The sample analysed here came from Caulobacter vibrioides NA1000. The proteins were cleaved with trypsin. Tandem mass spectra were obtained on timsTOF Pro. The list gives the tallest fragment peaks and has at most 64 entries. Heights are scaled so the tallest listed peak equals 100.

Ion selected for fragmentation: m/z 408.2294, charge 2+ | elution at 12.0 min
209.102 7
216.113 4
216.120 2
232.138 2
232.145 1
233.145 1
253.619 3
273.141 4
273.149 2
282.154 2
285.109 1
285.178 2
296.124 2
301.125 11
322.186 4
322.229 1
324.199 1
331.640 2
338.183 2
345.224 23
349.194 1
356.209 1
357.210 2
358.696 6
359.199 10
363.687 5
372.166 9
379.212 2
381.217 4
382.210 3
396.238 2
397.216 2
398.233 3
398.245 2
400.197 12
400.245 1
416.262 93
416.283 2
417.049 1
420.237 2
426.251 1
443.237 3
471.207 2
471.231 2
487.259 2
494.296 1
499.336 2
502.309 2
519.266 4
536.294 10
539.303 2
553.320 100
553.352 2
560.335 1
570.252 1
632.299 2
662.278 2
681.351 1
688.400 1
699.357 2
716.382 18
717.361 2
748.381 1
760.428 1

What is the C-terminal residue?
Arginine (R)

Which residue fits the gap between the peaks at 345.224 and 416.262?
With a residue mass of 71.037, alanine (A) matches the gap of 71.038.

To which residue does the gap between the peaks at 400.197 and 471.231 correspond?
The two peaks differ by 71.034; this matches alanine (A), residue mass 71.037.

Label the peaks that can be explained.
HA internal	209.102
y(2)	232.138
HAL internal	322.186
y(3)	345.224
y(6)^2	358.696
YHA internal	372.166
b(3)	400.197
y(4)	416.262
a(4)	443.237
b(4)	471.231
y(5)-NH3	536.294
y(5)	553.320
y(6)-NH3	699.357
y(6)	716.382

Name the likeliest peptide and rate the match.
VYHALGR - 0.99

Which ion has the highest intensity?
Assignment for m/z 553.320: y(5), i.e. the last 5 residues (HALGR), charge 1+.

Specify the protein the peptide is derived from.
Integral membrane protein (CCNA_00516, A0A0H3C5M9), residues 172 to 178.